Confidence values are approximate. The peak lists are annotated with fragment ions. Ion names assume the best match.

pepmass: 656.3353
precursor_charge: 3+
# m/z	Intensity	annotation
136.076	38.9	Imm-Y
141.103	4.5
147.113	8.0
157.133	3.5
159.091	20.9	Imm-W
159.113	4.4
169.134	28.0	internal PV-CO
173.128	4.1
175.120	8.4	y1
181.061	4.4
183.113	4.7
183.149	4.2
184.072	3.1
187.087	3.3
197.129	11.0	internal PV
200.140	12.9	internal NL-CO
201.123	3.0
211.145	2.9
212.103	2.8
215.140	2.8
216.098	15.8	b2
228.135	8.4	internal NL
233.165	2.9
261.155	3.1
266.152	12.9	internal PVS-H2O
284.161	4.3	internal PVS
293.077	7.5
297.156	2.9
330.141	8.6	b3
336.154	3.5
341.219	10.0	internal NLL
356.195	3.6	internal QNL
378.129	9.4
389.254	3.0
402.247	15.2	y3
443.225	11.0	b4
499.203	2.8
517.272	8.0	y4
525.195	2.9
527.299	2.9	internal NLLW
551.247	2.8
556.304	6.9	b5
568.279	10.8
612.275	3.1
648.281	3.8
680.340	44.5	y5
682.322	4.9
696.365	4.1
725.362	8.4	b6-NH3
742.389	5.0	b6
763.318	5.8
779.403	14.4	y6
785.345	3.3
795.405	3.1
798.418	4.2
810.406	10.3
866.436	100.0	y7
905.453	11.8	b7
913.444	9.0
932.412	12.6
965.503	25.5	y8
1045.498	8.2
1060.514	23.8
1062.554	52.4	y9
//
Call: SQNLLWYPVSVYDNIR
Probability correct: 90%
Formula: C91H135N23O26 | Error: -5.5 ppm | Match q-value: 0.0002 | Observed mass: 1965.984 Da

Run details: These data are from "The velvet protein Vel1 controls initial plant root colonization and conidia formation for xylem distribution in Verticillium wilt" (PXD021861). The material is from Verticillium dahliae JR2. Sample details: strain: JR2; material: mycelium; medium: potato dextrose medium; time: 72 h growth; extract: GFP-Trap affinity pull-down. The protein sample was treated with trypsin for digestion. MS used: Q Exactive HF. The peak lists were processed by MaxQuant, which moves fragments of known charge to their 1+ m/z.